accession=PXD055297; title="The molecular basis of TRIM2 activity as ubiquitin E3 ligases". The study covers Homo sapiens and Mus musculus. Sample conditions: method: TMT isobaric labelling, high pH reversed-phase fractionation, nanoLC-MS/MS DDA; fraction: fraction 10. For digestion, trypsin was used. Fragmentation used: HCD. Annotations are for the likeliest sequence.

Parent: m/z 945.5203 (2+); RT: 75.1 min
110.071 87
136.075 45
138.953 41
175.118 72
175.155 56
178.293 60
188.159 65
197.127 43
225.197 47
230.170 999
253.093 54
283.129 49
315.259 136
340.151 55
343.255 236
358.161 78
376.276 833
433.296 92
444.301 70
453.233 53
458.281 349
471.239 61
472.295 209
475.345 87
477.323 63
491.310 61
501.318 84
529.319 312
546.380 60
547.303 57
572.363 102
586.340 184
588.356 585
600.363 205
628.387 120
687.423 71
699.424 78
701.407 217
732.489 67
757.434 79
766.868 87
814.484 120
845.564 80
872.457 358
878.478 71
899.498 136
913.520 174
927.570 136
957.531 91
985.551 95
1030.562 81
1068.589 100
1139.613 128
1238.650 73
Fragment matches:
197.127	internal-VP
230.170	whole tag
315.259	a1
340.151	internal-EDL-H2O
343.255	b1
358.161	internal-EDL
376.276	y1
458.281	b2
529.319	b3
588.356	y3
628.387	b4
687.423	y4
757.434	b5
872.457	b6
913.520	p-CH4SO++
1139.613	b9-CH4SO
Proposed peptide: [+229.1629]-LDAVEDLM[+15.9949]AVPDK[+229.1629]
Estimated probability: 0.99
Mass error: +2.1 ppm
Explained intensity: 57%
Backbone bonds with an ion: 9 of 12
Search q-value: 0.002
Source protein: DNA mismatch repair protein Msh6 (Msh6, P54276)
Residues: 789-801
Taxon: Mus musculus
Observed mass: 1889.026 Da